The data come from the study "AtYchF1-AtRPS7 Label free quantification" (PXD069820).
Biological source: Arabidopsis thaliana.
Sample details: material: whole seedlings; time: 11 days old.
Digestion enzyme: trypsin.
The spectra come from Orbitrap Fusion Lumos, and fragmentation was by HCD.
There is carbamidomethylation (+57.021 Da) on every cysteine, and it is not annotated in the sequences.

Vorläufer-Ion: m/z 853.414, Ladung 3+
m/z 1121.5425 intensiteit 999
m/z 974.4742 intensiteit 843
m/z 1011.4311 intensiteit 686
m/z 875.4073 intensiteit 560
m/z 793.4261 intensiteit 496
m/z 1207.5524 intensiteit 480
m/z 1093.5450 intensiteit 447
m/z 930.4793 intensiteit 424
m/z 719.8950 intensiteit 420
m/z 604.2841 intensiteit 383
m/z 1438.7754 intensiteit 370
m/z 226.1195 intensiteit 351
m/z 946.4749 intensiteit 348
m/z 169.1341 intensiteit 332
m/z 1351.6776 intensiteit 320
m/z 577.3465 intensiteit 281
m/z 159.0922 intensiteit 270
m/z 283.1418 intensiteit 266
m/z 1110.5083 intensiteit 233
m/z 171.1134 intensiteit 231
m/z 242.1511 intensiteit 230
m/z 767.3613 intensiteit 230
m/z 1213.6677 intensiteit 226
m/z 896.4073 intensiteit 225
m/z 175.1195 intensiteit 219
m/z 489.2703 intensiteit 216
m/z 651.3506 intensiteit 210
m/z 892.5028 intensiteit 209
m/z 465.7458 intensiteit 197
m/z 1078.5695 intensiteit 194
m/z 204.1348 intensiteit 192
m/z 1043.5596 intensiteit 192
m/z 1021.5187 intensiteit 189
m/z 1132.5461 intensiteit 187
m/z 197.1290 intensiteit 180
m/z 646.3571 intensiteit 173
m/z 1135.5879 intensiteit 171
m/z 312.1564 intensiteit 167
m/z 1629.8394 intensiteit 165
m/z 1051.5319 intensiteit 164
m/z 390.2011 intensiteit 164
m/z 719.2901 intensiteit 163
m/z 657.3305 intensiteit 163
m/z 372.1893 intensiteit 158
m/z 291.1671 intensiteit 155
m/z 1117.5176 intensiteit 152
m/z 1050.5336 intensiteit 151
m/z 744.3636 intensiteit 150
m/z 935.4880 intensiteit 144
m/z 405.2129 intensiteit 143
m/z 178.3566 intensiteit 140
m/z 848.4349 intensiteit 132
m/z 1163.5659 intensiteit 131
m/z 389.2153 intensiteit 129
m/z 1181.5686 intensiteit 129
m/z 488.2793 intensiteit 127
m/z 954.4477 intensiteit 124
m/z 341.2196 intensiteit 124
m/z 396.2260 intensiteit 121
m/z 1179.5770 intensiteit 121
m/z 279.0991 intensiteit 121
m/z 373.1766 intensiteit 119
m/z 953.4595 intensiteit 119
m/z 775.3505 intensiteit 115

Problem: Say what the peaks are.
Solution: y8+ (1011.4311); y10+ (1207.5524); y5+ (604.2841); b13+ (1351.6776); b6+ (577.3465); Imm-W (159.0922); y9+ (1110.5083); b2+ (171.1134); b3+ (242.1511); y6+ (767.3613); y7+ (896.4073); y4+ (489.2703); b9+ (892.5028); b10+ (1078.5695); b11+ (1135.5879); internal DPV (312.1564); y3+ (390.2011); internal PVDEYD (719.2901); y3-H2O+ (372.1893); b4+ (341.2196); y3-NH3+ (373.1766)

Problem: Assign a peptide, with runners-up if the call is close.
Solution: GIAVVHPAFWGTDPVDEYDVQDK
How sure: firm
Lower-ranked matches: nothing close

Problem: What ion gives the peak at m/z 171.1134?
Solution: m/z 171.1134 = b2+; the first 2 residues (GI), charge 1+.

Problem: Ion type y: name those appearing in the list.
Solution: y3, y4, y5, y6, y7, y8, y9 and y10.